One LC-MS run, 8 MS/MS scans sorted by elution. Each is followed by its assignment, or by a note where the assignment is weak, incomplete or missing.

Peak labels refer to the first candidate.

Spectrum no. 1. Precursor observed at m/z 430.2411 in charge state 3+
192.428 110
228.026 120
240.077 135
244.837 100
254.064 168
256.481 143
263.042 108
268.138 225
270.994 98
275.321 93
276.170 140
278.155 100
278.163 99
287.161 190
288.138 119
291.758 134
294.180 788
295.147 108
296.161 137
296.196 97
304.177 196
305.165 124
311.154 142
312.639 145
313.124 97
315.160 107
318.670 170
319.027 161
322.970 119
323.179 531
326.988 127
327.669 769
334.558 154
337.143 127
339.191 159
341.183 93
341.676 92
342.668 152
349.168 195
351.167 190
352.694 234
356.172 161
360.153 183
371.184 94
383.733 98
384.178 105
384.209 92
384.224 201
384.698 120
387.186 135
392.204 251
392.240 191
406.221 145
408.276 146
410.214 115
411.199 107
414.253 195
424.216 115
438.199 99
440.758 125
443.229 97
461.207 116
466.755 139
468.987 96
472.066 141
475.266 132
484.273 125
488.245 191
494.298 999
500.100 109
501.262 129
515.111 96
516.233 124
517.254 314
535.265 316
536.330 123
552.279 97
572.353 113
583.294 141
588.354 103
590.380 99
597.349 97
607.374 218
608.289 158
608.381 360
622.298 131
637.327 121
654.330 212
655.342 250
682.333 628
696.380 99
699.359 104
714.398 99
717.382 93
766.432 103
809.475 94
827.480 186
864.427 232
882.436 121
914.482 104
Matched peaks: 294.180 (y_2) | 494.298 (y_4) | 607.374 (y_5) | 323.179 (b_2) | 535.265 (b_4) | 268.138 (b_4^2) | 682.333 (b_5) | 882.436 (b_7) | 276.170 (y_2-18) | 517.254 (b_4-18) | 864.427 (b_7-18) | 392.240 (a_3) | 341.183 (int(KPD)) | 360.153 (int(PDF))
Assignment: [Carbamidomethyl]-HKPDFISLFK
Match probability: 50%
Other contenders: H[Carbamidomethyl]KPDFISLFK (20%)
The doubt is over which residue is modified.

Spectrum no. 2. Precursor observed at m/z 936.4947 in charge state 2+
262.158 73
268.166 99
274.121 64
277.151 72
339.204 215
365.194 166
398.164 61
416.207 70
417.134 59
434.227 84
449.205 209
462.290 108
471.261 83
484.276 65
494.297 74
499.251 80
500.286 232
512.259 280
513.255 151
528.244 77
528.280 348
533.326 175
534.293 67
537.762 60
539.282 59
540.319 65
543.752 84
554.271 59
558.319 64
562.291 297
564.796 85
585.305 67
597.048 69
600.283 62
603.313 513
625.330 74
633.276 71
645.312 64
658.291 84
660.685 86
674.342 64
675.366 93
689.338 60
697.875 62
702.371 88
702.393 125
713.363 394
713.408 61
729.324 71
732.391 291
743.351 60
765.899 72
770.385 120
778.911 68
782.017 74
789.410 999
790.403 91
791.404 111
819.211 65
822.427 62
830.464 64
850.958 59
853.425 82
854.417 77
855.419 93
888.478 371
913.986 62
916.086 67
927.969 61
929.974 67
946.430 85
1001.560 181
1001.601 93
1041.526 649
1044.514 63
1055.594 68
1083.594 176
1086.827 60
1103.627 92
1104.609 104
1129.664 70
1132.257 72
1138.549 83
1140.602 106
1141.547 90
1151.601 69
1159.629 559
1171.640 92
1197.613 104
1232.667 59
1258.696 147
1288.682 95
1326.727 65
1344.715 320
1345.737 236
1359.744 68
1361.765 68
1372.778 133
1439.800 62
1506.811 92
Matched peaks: 790.403 (y_7) | 1041.526 (y_10) | 1140.602 (y_11) | 1197.613 (y_12) | 449.205 (b_3) | 562.291 (b_4) | 675.366 (b_5) | 732.391 (b_6) | 512.259 (y_10-18^2) | 534.293 (a_4) | 927.969 (precursor-17^2)
Assignment: [Carbamidomethyl]-LYDILGVPPGASENELK
Match probability: 40%
Other contenders: n/a

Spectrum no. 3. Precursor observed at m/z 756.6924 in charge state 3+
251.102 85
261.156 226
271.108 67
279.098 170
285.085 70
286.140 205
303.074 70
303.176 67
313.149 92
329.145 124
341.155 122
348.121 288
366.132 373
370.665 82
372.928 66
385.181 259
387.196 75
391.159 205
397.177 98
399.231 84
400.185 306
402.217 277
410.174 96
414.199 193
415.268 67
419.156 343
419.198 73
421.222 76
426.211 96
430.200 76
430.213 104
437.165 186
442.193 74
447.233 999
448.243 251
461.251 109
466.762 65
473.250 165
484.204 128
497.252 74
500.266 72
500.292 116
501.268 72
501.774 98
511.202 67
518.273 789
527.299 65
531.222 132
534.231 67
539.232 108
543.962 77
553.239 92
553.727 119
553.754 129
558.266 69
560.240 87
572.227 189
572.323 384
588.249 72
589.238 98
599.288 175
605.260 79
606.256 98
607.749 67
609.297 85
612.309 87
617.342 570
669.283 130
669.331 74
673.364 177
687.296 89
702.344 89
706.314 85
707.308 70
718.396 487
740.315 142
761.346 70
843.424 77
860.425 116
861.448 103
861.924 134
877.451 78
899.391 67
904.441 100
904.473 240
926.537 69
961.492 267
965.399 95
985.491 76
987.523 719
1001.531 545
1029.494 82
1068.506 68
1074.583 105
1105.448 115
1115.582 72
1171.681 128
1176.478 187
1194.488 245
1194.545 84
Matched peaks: 261.156 (y_2) | 447.233 (y_3) | 518.273 (y_4) | 617.342 (y_5) | 718.396 (y_6) | 904.473 (y_7) | 961.492 (y_8) | 1074.583 (y_9) | 279.098 (b_2) | 366.132 (b_3) | 437.165 (b_4) | 605.260 (b_6) | 706.314 (b_7) | 965.399 (b_10) | 1194.488 (b_13) | 1068.506 (b_21^2) | 430.213 (y_3-17) | 500.266 (y_4-18) | 348.121 (b_3-18) | 419.156 (b_4-18) | 1105.448 (b_12-18) | 1176.478 (b_13-18) | 251.102 (a_2) | 442.193 (int(PATDG))
Assignment: YDSAPATDGSGTALGWTVAWKN
Match probability: 99%
Other contenders: n/a

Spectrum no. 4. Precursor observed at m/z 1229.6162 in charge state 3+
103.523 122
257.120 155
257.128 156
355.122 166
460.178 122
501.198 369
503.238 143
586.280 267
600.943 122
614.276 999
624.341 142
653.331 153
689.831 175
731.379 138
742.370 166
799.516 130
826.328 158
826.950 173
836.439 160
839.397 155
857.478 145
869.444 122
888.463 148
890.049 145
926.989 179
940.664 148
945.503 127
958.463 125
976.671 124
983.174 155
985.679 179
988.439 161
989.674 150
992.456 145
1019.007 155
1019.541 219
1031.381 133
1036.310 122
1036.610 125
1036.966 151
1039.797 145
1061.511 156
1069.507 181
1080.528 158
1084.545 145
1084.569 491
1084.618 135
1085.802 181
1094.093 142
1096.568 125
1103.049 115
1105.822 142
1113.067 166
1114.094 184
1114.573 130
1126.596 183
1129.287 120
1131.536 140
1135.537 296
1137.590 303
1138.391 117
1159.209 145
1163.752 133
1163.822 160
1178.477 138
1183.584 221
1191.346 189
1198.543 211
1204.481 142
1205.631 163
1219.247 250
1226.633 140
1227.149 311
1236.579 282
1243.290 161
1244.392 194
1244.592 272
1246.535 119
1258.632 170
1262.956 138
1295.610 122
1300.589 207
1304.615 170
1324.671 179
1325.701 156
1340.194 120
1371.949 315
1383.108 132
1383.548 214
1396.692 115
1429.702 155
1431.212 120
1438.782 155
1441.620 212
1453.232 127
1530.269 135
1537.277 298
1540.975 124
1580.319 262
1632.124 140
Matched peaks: 653.331 (y_5) | 1236.579 (y_10) | 1019.007 (y_18^2) | 1069.507 (y_19^2) | 1537.277 (y_28^2) | 257.128 (b_2) | 501.198 (b_4) | 614.276 (b_5) | 1324.671 (b_12) | 1084.569 (b_20^2) | 1113.067 (b_21^2) | 1396.692 (b_26^2) | 1453.232 (b_27^2) | 992.456 (y_8-18) | 355.122 (b_3-17) | 945.503 (b_18-18^2) | 586.280 (a_5)
Assignment: [Carbamidomethyl]-AQDEIPALSVSRPQTGLSFLGPEPEDLEDLYSR
Match probability: 40%
Other contenders: n/a

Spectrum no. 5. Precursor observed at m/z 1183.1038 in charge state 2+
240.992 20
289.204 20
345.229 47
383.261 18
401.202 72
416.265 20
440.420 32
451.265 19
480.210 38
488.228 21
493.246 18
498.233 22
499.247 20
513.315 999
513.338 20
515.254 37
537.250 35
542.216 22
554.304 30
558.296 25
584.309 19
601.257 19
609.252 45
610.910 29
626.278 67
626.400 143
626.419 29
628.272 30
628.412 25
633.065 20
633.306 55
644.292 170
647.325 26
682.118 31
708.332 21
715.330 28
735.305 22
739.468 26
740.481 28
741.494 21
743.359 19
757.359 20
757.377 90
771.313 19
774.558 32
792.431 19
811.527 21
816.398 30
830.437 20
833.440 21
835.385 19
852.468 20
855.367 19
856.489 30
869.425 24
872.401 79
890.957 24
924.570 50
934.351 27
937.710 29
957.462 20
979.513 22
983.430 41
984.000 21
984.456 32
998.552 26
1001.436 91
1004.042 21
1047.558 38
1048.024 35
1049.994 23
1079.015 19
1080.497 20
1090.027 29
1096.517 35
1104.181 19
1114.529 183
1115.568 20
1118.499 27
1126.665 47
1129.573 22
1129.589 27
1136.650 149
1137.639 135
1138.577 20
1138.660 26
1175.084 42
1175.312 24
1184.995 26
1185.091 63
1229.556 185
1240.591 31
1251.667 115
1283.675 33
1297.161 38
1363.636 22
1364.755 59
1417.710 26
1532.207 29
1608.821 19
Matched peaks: 345.229 (y_3) | 416.265 (y_4) | 513.315 (y_5) | 626.400 (y_6) | 739.468 (y_7) | 924.570 (y_9) | 1136.650 (y_11) | 1251.667 (y_12) | 1364.755 (y_13) | 1608.821 (y_15) | 401.202 (b_3) | 515.254 (b_4) | 644.292 (b_5) | 757.377 (b_6) | 872.401 (b_7) | 1001.436 (b_8) | 1114.529 (b_9) | 1229.556 (b_10) | 852.468 (y_16-18^2) | 626.278 (b_5-18) | 855.367 (b_7-17) | 983.430 (b_8-18) | 1096.517 (b_9-18)
Assignment: [Carbamidomethyl]-TLENELDELDPDNALLPAGLR
Match probability: 70%
Other contenders: n/a

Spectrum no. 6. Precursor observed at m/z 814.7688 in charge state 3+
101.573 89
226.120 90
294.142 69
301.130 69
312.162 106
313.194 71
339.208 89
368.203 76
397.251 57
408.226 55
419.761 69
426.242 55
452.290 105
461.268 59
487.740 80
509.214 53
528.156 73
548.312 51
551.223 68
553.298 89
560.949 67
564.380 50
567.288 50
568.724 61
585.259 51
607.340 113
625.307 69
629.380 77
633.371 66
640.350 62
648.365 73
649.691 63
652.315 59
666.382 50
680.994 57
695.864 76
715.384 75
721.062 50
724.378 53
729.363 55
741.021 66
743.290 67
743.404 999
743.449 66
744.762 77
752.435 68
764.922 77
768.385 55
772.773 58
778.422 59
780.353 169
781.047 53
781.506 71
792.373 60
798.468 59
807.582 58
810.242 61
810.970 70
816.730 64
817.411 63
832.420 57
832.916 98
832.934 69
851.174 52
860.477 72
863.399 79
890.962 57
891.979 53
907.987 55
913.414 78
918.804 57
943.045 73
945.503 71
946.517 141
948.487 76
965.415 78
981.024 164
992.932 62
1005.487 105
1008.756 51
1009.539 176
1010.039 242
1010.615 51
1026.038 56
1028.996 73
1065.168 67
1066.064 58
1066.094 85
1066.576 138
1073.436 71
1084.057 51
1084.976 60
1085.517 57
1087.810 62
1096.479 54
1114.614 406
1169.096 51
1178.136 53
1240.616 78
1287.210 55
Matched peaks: 607.340 (y_5) | 1005.487 (y_8) | 567.288 (y_9^2) | 695.864 (y_12^2) | 832.420 (y_14^2) | 945.503 (y_16^2) | 981.024 (y_17^2) | 1009.539 (y_18^2) | 1066.064 (y_19^2) | 1114.614 (y_20^2) | 553.298 (b_6) | 666.382 (b_7) | 743.404 (y_13-18^2) | 294.142 (b_3-18) | 648.365 (b_7-18) | 832.916 (y_14^2 M+1) | 1010.039 (y_18^2 M+1)
Assignment: DVPIGAIIC[Carbamidomethyl]ITVGKPE[Carbamidomethyl]DIEAFK
Match probability: 35%
Other contenders: DVPIGAIIC[Carbamidomethyl]ITVGKPED[Carbamidomethyl]IEAFK (30%); DVPIGAIIC[Carbamidomethyl]ITVGKPEDIE[Carbamidomethyl]AFK (10%)
The doubt is over which residue is modified.

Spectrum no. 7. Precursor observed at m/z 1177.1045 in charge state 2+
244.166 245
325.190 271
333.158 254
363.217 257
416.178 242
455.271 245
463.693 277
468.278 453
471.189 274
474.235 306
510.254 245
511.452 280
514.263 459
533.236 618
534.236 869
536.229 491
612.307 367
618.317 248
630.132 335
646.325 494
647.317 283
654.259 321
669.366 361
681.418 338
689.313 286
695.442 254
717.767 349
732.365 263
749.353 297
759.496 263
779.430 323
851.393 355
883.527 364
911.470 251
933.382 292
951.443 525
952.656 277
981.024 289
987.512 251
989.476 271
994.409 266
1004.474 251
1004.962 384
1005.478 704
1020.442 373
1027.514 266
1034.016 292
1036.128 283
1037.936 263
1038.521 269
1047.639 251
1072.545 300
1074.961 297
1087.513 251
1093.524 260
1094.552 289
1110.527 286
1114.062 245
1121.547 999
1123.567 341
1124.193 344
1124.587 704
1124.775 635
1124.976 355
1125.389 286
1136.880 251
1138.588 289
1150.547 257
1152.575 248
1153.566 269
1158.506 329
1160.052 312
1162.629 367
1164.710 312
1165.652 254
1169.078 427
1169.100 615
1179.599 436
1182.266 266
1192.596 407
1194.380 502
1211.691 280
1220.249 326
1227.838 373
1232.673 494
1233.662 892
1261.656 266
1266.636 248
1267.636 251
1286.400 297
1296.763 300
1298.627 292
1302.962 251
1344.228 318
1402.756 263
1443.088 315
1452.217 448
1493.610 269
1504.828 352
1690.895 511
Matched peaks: none made
Assignment: none found

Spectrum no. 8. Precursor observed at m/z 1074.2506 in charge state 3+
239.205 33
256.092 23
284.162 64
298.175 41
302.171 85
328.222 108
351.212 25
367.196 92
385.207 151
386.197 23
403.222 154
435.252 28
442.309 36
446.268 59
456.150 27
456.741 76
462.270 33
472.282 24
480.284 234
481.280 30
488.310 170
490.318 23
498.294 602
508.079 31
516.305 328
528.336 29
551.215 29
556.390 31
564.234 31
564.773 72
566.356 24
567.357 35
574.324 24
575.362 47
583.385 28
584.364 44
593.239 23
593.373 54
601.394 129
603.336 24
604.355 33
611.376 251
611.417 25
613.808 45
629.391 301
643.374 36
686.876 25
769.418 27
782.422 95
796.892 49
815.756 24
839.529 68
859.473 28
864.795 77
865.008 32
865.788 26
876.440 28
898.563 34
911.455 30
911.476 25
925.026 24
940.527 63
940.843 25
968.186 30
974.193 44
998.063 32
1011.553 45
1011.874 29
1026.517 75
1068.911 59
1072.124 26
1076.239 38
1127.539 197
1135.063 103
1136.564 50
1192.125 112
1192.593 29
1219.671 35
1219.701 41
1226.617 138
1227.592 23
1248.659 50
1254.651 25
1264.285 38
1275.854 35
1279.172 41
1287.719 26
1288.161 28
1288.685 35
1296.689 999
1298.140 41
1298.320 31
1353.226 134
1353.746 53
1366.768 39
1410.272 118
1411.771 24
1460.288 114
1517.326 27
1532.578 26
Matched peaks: 446.268 (y_4) | 574.324 (y_5) | 782.422 (y_7) | 911.476 (y_8) | 1026.517 (y_9) | 1127.539 (y_10) | 1226.617 (y_11) | 613.808 (y_11^2) | 1135.063 (y_20^2) | 1296.689 (y_23^2) | 1353.226 (y_24^2) | 1460.288 (y_26^2) | 1011.553 (y_27^3) | 302.171 (b_3) | 403.222 (b_4) | 516.305 (b_5) | 629.391 (b_6) | 839.529 (b_8) | 998.063 (b_18^2) | 1288.685 (b_23^2) | 1288.161 (y_23-17^2) | 284.162 (b_3-18) | 385.207 (b_4-18) | 498.294 (b_5-18) | 611.376 (b_6-18) | 488.310 (a_5) | 601.394 (a_6) | 328.222 (int(LTL))
Assignment: STLTLIPLLGVH[Carbamidomethyl]EVVFAFVTDEHAQGTLR
Match probability: 55%
Other contenders: STLTLIPLLGVHE[Carbamidomethyl]VVFAFVTDEHAQGTLR (15%)
The doubt is over which residue is modified.

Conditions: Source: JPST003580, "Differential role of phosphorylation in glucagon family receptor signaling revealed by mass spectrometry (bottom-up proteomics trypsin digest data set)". The specimen is from Homo sapiens. FreeStyle 293-F lysates; anti-FLAG (or streptavidin) enrichment on AssayMap Bravo; reduction, alkylation, trypsin/Lys-C digest; nanoElute C18 80 min gradient on timsTOF Pro, DDA-PASEF and DIA-PASEF; Mascot search and Skyline quantification. Recorded for this sample: strain: FreeStyle 293-F; material: cells; treatment: vehicle (DMSO); time: 10 min. Peptides were generated by digestion with trypsin.